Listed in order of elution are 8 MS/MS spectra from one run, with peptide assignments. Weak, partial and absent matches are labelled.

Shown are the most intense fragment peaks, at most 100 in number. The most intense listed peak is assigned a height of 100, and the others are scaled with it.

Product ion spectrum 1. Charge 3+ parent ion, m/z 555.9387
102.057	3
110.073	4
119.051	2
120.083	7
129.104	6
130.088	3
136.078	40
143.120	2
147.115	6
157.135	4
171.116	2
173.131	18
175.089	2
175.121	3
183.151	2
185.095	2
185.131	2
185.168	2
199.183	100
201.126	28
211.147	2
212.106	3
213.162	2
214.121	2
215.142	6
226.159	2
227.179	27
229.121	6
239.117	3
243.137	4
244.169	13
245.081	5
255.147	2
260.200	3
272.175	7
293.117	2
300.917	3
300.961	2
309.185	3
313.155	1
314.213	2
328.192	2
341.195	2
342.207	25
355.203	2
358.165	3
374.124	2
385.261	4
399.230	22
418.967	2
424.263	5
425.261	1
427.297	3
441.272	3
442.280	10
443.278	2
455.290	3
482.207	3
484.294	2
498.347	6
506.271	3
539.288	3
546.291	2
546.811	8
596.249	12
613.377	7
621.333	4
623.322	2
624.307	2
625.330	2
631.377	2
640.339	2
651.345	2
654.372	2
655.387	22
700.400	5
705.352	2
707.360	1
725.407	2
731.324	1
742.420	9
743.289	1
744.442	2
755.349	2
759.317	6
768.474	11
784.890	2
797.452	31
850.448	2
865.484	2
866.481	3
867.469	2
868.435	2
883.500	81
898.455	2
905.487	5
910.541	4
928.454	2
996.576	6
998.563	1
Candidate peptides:
- HTENNYYEDLIPR via the M+2 peak [0.99]
Elemental formula: C73H106N20O25
Order not fixed by the main ion series: H1-T2, E3-N4
Labelled peaks: 136.08 = imm. Y, 596.25 = b5, 742.42 = y6, 613.38 = y5, 272.18 = y2, 759.32 = b6, 498.35 = y4, 905.49 = y7, 110.07 = imm. H, 385.26 = y3, 102.06 = imm. E, 175.12 = y1, 482.21 = b4, 239.12 = b2, 255.15 = y2-NH3, 731.32 = a6

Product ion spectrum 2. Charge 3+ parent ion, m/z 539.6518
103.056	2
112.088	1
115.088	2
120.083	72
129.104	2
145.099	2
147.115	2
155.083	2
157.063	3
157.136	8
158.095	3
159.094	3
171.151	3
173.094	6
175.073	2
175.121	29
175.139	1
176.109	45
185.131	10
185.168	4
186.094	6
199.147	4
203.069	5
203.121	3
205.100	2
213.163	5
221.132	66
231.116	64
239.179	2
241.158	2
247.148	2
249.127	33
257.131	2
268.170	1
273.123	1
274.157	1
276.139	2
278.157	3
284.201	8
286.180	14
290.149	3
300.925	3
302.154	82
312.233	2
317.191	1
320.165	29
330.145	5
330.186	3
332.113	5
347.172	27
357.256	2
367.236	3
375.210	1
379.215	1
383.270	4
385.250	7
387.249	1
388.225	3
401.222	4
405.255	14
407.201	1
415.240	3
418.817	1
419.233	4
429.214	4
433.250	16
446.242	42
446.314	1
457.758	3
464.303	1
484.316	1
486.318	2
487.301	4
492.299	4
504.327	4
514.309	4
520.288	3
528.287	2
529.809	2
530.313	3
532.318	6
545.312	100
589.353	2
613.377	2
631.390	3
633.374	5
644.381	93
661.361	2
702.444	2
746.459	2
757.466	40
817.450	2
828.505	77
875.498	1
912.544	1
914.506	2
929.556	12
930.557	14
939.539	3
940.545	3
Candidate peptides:
- IGAHIPIPGVDASQLK via the M+1 peak [0.50]
- none of these [0.50]
Labelled peaks: 492.30 = b5, 457.76 = y9++, 661.36 = y6, 702.44 = b7, 817.45 = y8, 129.10 = y1-H2O, 914.51 = y9, 147.12 = y1, 589.35 = b6, 379.22 = b4, 464.30 = a5

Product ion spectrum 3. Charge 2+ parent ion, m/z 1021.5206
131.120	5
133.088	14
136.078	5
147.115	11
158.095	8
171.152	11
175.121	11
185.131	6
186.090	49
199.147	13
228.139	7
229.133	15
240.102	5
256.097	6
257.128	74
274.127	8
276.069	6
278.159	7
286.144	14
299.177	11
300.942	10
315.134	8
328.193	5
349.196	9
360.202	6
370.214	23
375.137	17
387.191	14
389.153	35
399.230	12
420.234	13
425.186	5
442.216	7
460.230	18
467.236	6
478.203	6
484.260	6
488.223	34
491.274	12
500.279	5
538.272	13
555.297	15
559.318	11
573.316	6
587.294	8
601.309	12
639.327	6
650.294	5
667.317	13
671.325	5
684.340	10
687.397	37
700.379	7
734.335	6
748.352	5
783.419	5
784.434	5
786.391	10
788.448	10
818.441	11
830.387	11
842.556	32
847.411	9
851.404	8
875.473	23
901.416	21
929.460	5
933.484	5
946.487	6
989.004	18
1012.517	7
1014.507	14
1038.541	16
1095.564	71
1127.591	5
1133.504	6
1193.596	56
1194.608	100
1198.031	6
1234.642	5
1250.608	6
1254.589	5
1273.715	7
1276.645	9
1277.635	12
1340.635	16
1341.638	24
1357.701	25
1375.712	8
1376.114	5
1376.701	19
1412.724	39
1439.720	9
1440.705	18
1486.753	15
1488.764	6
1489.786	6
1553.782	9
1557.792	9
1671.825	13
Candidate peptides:
- NAAINAEYVGYSTPVAAAMK via the M+1 peak [0.99]
Elemental formula: C90H141N23O29S
Order not fixed by the main ion series: N1-A2, P14-V15
Labelled peaks: 257.13 = b3, 1095.56 = y11, 186.09 = b2, 687.40 = y7, 1357.70 = y13, 370.21 = b4, 875.47 = y9, 1038.54 = y10, 229.13 = a3, 555.30 = b6, 1486.75 = y14, 286.14 = STP internal, 1671.83 = y16, 667.32 = b7-NH3, 538.27 = b6-NH3, 420.23 = y4, 491.27 = y5, 830.39 = b8-NH3, 147.12 = y1, 299.18 = AIN internal, 788.45 = y8, 684.34 = b7, 1557.79 = y15, 349.20 = y3, 847.41 = b8, 315.13 = NAE internal, 274.13 = AAM internal, 158.10 = a2, 278.16 = y2, 1012.52 = precursor-NH3++, 228.14 = IN internal, 467.24 = b5-NH3, 478.20 = NAEY internal, 484.26 = b5, 573.32 = y6-NH3, 185.13 = AI internal, 946.49 = b9, 240.10 = b3-NH3, 136.08 = imm. Y, 929.46 = b9-NH3

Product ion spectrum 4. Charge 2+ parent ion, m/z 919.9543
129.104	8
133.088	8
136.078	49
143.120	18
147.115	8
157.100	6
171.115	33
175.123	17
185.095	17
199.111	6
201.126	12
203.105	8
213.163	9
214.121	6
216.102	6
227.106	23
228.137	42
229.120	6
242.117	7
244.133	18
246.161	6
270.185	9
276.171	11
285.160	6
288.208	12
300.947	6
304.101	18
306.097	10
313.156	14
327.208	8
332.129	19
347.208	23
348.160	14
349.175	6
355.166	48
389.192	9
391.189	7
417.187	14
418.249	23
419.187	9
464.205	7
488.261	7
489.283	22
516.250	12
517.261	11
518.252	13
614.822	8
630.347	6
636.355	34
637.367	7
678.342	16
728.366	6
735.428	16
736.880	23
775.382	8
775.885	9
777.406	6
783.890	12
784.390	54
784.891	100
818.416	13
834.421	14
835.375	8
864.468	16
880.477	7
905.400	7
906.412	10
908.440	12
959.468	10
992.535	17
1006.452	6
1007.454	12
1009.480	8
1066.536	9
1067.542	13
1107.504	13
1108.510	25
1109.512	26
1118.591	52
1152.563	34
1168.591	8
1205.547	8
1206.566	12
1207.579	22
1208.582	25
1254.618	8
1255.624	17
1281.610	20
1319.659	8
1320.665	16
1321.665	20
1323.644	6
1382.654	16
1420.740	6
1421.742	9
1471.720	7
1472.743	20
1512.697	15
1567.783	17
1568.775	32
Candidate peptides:
- TTYPEQPIMVTIDSDK via the M+1 peak [0.90]
Elemental formula: C80H128N18O29S
Order not fixed by the main ion series: P4-Q6, P7-I8, T11-I12, S14-D15
Labelled peaks: 1118.59 = y10, 136.08 = imm. Y, 736.88 = y13++, 1472.74 = y13, 244.13 = y2-H2O, 185.10 = b2-H2O, 678.34 = y6, 348.16 = b3-H2O, 818.42 = y14++, 908.44 = y8, 203.11 = b2, 147.12 = y1, 614.82 = y11-H2O++, 129.10 = y1-H2O, 464.21 = y4, 1471.72 = b13-H2O, 728.37 = y13-NH3++, 349.18 = y3, 777.41 = y7

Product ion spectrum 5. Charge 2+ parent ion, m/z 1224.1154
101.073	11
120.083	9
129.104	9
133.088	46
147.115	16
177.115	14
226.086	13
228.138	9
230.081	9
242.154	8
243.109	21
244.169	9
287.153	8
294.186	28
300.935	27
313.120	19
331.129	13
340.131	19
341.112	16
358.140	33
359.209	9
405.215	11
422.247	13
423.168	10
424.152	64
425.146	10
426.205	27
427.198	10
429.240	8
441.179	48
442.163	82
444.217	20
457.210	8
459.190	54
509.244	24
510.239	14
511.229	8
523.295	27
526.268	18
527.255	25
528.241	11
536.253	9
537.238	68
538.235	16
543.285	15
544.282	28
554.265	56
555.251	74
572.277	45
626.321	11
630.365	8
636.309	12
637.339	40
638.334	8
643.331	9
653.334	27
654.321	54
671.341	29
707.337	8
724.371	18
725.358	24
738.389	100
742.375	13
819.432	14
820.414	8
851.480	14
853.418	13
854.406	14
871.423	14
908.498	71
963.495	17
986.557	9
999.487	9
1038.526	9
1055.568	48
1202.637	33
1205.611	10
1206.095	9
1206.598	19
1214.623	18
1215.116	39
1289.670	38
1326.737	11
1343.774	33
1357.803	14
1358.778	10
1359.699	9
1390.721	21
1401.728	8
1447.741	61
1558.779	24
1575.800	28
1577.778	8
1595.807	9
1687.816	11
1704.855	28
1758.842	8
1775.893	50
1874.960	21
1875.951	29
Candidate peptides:
- QNDTIVAEQGTSFFGITNTQFK via the M+1 peak [0.99]
Elemental formula: C108H164N28O37
Order not fixed by the main ion series: Q1-N2
Labelled peaks: 738.39 = y6, 442.16 = b4-NH3, 555.25 = b5-NH3, 908.50 = y8, 1447.74 = y13, 554.27 = b5-H2O, 654.32 = b6-NH3, 459.19 = b4, 1775.89 = y16, 441.18 = b4-H2O, 1055.57 = y9, 572.28 = b5, 637.34 = y5, 1215.12 = precursor-H2O++ 13C, 1289.67 = y11, 1202.64 = y10, 358.14 = b3, 671.34 = b6, 1875.95 = y17 13C, 294.19 = y2, 1704.86 = y15, 544.28 = a5, 1575.80 = y14, 653.33 = b6-H2O, 523.30 = y4, 725.36 = b7-NH3, 1558.78 = y14-NH3, 1874.96 = y17, 1390.72 = y12, 243.11 = b2, 444.22 = NDTI internal, 313.12 = NDT-H2O internal, 340.13 = b3-H2O, 724.37 = y13++, 1214.62 = precursor-H2O++, 341.11 = b3-NH3, 147.12 = y1, 851.48 = y7, 871.42 = b8, 854.41 = b8-NH3, 226.09 = b2-NH3, 331.13 = NDT internal, 422.25 = y3, 853.42 = b8-H2O, 405.22 = y3-NH3, 101.07 = a1, 1687.82 = y15-NH3, 999.49 = b9, 129.10 = y1-H2O, 120.08 = imm. F, 230.08 = ND internal, 1758.84 = y16-NH3, 429.24 = DTIV internal

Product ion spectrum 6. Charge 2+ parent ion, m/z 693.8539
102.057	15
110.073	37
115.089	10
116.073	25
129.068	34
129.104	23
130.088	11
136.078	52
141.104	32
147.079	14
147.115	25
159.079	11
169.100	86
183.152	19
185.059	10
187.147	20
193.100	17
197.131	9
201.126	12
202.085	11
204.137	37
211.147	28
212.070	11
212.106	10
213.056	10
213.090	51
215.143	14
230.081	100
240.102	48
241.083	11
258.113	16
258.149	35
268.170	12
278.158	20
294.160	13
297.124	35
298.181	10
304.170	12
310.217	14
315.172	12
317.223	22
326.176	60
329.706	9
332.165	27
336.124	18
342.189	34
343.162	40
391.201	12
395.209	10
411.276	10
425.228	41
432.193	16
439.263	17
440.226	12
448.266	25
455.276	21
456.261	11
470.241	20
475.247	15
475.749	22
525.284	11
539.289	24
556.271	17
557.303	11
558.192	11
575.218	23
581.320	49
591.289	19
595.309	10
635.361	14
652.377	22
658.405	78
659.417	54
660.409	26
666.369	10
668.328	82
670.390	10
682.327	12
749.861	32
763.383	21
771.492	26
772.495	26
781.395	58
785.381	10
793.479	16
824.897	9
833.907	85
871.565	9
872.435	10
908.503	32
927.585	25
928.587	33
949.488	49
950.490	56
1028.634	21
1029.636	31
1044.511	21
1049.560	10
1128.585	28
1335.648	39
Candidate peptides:
- EQGYDVIGVFMK via the M+1 peak [0.99]
Elemental formula: C63H96N14O19S
Order not fixed by the main ion series: E1-Q2, G3-Y4, V6-I7, G8-V9
Labelled peaks: 136.08 = imm. Y, 581.32 = y5, 240.10 = b2-H2O, 425.23 = y3, 297.12 = b3-H2O, 908.50 = y8, 1128.59 = y10, 147.12 = y1, 575.22 = b5-H2O, 129.10 = y1-H2O, 278.16 = y2, 258.11 = b2, 793.48 = y7, 102.06 = a1, 130.09 = y1-NH3, 241.08 = b2-NH3

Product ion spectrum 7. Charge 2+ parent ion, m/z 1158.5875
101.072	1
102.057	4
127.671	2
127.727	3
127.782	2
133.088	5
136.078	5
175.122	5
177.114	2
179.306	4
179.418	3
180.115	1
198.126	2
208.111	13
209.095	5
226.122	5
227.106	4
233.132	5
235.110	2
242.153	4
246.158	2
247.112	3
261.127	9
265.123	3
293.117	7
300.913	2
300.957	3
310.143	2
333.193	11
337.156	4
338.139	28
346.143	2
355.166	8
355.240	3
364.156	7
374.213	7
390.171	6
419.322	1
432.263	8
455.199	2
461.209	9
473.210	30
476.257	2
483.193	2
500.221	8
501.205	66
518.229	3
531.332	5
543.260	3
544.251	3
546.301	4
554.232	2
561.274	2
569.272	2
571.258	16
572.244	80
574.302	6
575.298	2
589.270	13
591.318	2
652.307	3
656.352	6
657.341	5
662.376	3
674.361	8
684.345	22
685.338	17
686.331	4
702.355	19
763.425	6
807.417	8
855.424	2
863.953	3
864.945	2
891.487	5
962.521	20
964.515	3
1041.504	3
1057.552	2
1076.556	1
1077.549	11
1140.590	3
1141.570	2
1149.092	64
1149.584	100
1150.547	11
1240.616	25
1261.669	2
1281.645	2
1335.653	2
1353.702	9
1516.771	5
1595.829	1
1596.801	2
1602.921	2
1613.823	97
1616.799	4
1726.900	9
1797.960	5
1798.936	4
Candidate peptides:
- QPEYALPYIYDAQTMVVSAR via the M+1 peak [0.99]
Elemental formula: C105H159N25O32S
Order not fixed by the main ion series: Q1-P2
Labelled peaks: 1149.58 = precursor-NH3++, 1613.82 = y14, 572.24 = b5-NH3, 501.21 = b4-NH3, 1149.09 = precursor-H2O++, 338.14 = b3-NH3, 1240.62 = y11, 684.35 = b6-H2O, 962.52 = y9, 702.36 = b6, 571.26 = b5-H2O, 208.11 = b2-H2O, 589.27 = b5, 333.19 = y3, 1077.55 = y10, 1353.70 = y12, 1726.90 = y15, 261.13 = PY internal, 461.21 = PEYA internal, 807.42 = y14++, 674.36 = a6, 432.26 = y4, 500.22 = b4-H2O, 355.17 = b3, 374.21 = LPY internal, 364.16 = EYA internal, 293.12 = EY internal, 390.17 = PEY internal, 763.43 = y7, 209.10 = b2-NH3, 136.08 = imm. Y, 1797.96 = y16, 891.49 = y8, 175.12 = y1, 1516.77 = y13, 226.12 = b2, 531.33 = y5, 233.13 = PY-CO internal, 337.16 = b3-H2O, 227.11 = PE internal, 102.06 = imm. E, 863.95 = y15++, 662.38 = y6, 265.12 = EY-CO internal, 518.23 = b4, 652.31 = PYIYD internal, 1335.65 = b11-H2O, 1596.80 = y14-NH3, 198.13 = a2, 235.11 = YA internal, 246.16 = y2, 561.27 = a5, 346.14 = EYA-H2O internal, 1057.55 = b9-H2O, 101.07 = a1

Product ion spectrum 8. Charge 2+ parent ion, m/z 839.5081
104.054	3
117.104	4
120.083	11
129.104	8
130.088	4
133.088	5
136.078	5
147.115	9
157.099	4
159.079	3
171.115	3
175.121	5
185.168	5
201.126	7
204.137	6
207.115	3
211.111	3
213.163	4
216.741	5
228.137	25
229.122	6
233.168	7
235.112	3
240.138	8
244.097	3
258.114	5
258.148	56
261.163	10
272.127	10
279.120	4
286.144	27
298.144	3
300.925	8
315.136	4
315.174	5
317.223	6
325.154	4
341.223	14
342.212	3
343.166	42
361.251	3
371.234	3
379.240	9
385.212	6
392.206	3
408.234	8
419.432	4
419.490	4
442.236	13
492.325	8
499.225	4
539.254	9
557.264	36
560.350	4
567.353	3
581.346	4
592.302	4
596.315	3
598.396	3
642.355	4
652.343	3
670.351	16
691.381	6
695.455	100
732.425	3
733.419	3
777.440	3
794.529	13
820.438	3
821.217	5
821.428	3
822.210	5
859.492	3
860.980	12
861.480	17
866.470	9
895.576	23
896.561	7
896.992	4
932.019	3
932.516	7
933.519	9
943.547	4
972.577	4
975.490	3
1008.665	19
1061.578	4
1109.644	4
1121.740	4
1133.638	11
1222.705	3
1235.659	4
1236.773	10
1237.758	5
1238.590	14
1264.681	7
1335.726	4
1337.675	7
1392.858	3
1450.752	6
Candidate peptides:
- (+57.02)-DIGVDIITVPPAIIGK [0.70]
- none of these [0.30]
Labelled peaks: 695.46 = y7, 258.15 = a2, 343.17 = b3, 557.26 = b5, 286.14 = b2, 895.58 = y9, 1008.67 = y10, 670.35 = b6, 442.24 = b4, 794.53 = y8, 272.13 = GVD internal, 1236.77 = y12, 866.47 = b8-H2O, 147.12 = y1, 539.25 = b5-H2O, 379.24 = PPAI internal, 129.10 = y1-H2O, 492.33 = PPAII internal, 201.13 = TV internal, 317.22 = y3, 204.14 = y2, 385.21 = IGVD internal, 229.12 = DI internal, 315.17 = a3, 642.36 = a6, 1121.74 = y11, 325.15 = b3-H2O, 130.09 = y1-NH3, 157.10 = GV internal, 652.34 = b6-H2O, 1392.86 = y14, 598.40 = y6, 171.12 = IG internal

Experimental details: Sample conditions: material: bacterial cells; medium: meat simulation medium; time: exponential growth phase. Peptides were produced with trypsin as the protease. Spectra were recorded on Q Exactive HF-X using HCD fragmentation.